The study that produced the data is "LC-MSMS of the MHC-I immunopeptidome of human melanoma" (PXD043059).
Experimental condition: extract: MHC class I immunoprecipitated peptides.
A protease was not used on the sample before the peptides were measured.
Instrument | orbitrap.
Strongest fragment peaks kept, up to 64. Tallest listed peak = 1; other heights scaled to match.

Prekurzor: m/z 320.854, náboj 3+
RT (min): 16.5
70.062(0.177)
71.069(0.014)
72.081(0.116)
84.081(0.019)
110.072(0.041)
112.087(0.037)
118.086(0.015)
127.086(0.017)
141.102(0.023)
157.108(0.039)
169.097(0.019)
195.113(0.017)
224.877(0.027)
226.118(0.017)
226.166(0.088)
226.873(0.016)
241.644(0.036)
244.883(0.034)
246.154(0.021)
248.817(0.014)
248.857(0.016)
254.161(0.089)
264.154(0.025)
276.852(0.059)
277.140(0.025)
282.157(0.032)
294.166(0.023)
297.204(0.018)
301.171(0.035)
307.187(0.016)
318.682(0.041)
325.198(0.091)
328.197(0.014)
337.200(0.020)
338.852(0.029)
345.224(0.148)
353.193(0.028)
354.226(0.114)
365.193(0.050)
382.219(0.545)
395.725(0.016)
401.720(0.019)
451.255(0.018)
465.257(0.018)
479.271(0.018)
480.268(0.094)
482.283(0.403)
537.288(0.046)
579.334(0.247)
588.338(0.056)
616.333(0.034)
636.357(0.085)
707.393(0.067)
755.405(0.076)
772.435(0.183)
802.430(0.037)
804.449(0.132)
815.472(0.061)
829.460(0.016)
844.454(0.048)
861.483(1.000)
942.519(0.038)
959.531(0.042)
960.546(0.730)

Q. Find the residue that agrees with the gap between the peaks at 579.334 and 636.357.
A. The gap is 57.023, which matches glycine (G), residue mass 57.021.

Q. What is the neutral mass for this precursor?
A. 959.540 Da [(m/z − 1.00728) × 3].

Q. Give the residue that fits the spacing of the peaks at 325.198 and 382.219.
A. A residue mass of 57.021, that of glycine (G), matches the observed gap of 57.021.

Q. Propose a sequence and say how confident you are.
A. PARGPHGRL - almost certain, 99%

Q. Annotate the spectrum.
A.
* 960.546 = precursor
* 382.219 = b4
* 482.283 = y4
* 579.334 = y5
* 345.224 = y3
* 354.226 = a4
* 325.198 = b3
* 636.357 = y6
* 588.338 = a6
* 365.193 = b4-NH3
* 318.682 = y6 2+
* 110.072 = imm(H)
* 112.087 = imm(R-NH3)
* 241.644 = y4 2+
* 616.333 = b6
* 141.102 = a2
* 169.097 = b2
* 479.271 = b5
* 465.257 = y4-NH3
* 297.204 = a3
* 307.187 = b3-H2O
* 829.460 = b8
* 328.197 = y3-NH3

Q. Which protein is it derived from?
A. Cell cycle and apoptosis regulator protein 2 (CCAR2, Q8N163), residues 182 to 190.